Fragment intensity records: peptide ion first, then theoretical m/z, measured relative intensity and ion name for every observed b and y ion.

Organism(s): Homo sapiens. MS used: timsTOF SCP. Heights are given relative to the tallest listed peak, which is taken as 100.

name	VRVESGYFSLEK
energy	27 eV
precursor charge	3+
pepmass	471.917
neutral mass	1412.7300
#m/z,I,annotation
623.340,100.0,y5
571.320,71.7,b5
389.239,49.3,y3
484.288,48.7,b4
476.271,45.4,y4
930.457,44.1,y8
355.245,42.1,b3
628.341,32.9,b6

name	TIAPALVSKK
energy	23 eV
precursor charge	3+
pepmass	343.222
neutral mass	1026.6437
#m/z,I,annotation
362.240,100.0,y3
371.745,55.7,y7++
645.429,52.1,y6
742.482,42.5,y7
461.308,37.5,y4
286.176,37.1,b3
574.392,35.3,y5
383.229,34.8,b4
407.263,28.5,y8++
275.208,26.2,y2
454.266,10.9,b5

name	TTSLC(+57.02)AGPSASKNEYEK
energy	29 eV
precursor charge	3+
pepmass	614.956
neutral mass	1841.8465
#m/z,I,annotation
720.825,100.0,y13++
605.291,85.7,y11++
871.407,65.1,y16++
640.810,57.7,y12++
820.883,55.4,y15++
576.780,54.8,y10++
810.399,48.0,y6
568.261,46.9,y4
439.219,38.3,y3
897.431,36.0,y7
777.367,31.4,y14++

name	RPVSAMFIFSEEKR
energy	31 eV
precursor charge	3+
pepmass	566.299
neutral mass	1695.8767
#m/z,I,annotation
629.318,100.0,y10++
398.203,60.8,y6++
454.745,48.5,y7++
648.331,48.5,y5
511.299,45.9,b5
789.408,37.6,b7
432.257,34.5,y3
908.484,31.4,y7
795.400,27.3,y6
1055.552,19.6,y8
642.339,12.9,b6
1394.677,4.6,b12

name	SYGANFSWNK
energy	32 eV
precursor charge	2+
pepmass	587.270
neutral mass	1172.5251
#m/z,I,annotation
923.437,100.0,y8
493.204,57.3,b5
866.416,42.0,y7
447.235,39.1,y3
308.124,37.0,b3
640.273,36.6,b6
795.378,35.9,y6
681.336,35.6,y5
261.156,33.4,y2
534.267,31.3,y4
379.161,28.1,b4
1086.500,27.1,y9
251.103,20.3,b2

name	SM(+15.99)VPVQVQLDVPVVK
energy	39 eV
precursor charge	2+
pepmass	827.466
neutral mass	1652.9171
#m/z,I,annotation
334.143,100.0,b3
442.302,72.4,y4
656.398,54.7,y6
1113.561,51.4,b10
541.371,47.7,y5
658.323,43.5,b6
885.450,41.6,b8
998.534,36.9,b9
235.075,36.0,b2
757.391,29.0,b7
769.482,24.8,y7
530.264,24.3,b5
996.609,22.4,y9
897.540,20.1,y8
1320.789,18.2,y12
1212.629,16.4,b11

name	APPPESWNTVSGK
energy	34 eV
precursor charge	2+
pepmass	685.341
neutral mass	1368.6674
#m/z,I,annotation
491.282,100.0,y5
791.405,87.2,y7
1104.532,64.1,y10
1201.585,64.1,y11
1166.548,62.8,b11

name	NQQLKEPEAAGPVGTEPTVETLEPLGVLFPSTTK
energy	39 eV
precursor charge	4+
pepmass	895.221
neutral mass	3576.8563
#m/z,I,annotation
580.340,100.0,y11++
924.460,85.7,b18++
484.246,85.1,b8++
519.764,76.0,b9++
632.320,68.8,b12++
681.854,66.2,b13++
825.410,60.4,b16++
371.167,48.7,b3
583.794,48.0,b11++
533.293,46.1,y5
1159.672,40.3,y11
484.251,33.1,b4
949.535,33.1,y9
1109.559,33.1,b10
793.445,32.5,y7
1038.516,31.8,b20++
1062.619,22.1,y10
741.389,21.4,b6
680.361,20.8,y6
1288.715,20.1,y12
1166.580,14.3,b11

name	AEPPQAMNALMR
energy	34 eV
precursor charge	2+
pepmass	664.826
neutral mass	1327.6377
#m/z,I,annotation
1031.512,100.0,y9
306.159,80.0,y2
419.243,66.0,y3
490.281,65.3,y4
934.460,64.0,y8
395.193,56.0,b4
735.364,46.0,y6
604.324,44.0,y5
806.401,30.0,y7
594.288,28.0,b6
1128.565,6.7,y10

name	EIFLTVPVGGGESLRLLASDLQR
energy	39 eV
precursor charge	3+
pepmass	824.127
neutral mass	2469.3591
#m/z,I,annotation
884.489,100.0,y17++
934.023,72.2,y18++
604.334,69.2,b5
390.202,49.7,b3
416.262,48.5,y3
503.286,46.8,b4

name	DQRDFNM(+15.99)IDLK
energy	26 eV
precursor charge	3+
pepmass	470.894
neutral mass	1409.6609
#m/z,I,annotation
648.324,100.0,y10++
260.197,86.5,y2
515.221,61.7,b4
662.289,61.7,b5
635.343,42.8,y5
776.332,36.8,b6
749.386,15.8,y6
1011.482,6.8,y8